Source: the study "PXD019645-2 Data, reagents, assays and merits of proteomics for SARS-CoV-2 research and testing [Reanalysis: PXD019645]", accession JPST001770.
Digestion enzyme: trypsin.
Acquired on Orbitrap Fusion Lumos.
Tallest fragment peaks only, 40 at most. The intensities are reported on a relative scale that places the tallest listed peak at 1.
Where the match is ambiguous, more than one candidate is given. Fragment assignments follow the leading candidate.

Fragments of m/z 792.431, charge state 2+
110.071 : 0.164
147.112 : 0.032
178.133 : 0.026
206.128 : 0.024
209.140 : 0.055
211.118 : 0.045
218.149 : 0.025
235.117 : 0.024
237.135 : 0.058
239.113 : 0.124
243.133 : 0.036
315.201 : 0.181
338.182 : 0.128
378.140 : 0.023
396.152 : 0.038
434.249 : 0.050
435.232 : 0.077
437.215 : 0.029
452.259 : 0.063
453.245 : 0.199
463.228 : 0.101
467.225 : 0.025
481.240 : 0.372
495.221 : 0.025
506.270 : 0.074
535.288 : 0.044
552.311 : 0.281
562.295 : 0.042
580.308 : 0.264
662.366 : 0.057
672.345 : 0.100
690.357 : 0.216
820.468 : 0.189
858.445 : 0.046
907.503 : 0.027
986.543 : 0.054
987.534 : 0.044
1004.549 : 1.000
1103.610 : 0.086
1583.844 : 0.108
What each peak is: 147.112 -> y1, 218.149 -> y2, 315.201 -> y3, 452.259 -> y4, 820.468 -> y8, 907.503 -> y9, 1004.549 -> y10, 1103.610 -> y11, 552.311 -> y11^2, 243.133 -> b2, 481.240 -> b4, 580.308 -> b5, 434.249 -> y4-H2O, 435.232 -> y4-NH3, 986.543 -> y10-H2O, 987.534 -> y10-NH3, 662.366 -> y13-H2O^2, 463.228 -> b4-H2O, 562.295 -> b5-H2O, 453.245 -> a4, 1583.844 -> parent, 209.140 -> int HV-CO, 211.118 -> int TH-CO, 235.117 -> int HP, 237.135 -> int HV, 239.113 -> int TH, 338.182 -> int THV, 467.225 -> int ETHV, 506.270 -> int PGLTH, 110.071 -> Imm-H
First choice: LETHVPSPGLTHPAK
Confidence in the match: very high, 99%
Backbone bonds with an ion: 9 of 14
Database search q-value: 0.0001
Observed mass: 1582.847 Da